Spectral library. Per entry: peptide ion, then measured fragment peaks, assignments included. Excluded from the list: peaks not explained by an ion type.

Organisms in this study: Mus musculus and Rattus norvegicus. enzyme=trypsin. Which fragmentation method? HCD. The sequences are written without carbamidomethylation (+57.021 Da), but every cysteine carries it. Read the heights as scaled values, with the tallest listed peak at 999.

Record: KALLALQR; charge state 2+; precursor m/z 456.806
101.0718	72	immonium Q
101.1082	84	a1
112.0876	69	immonium R-NH3
158.0932	192	y1-NH3
175.1198	700	y1
182.1302	83	b2-H2O
183.1139	183	b2-NH3
200.1400	126	b2
285.2312	46	a3
286.1534	121	y2-NH3
295.2150	101	b3-H2O
296.1992	82	b3-NH3
298.2139	67	internal ALL
303.1801	73	y2
313.2252	88	b3
416.2650	129	y3
426.3101	40	b4
448.2919	46	prec-NH3++
487.3018	510	y4
600.3856	636	y5
713.4712	832	y6
784.5069	999	y7
Match confidence: very high

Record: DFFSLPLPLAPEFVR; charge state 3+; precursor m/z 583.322
120.0816	586	immonium F
175.1201	176	y1
183.1502	769	internal LP-CO
211.1452	470	internal LP
227.1037	70	internal PE
235.1086	999	a2
263.1039	269	b2
274.1876	87	y2
282.1822	188	internal PLA
324.1800	254	y5++
421.2592	141	y3
464.7668	224	y8++
479.1928	194	b4-H2O
497.2068	68	b4
550.2995	123	y4
592.2812	179	b5-H2O
647.3517	862	y5
718.3901	467	y6
831.4741	135	y7
928.5256	744	y8
1138.6611	113	y10
Match confidence: very high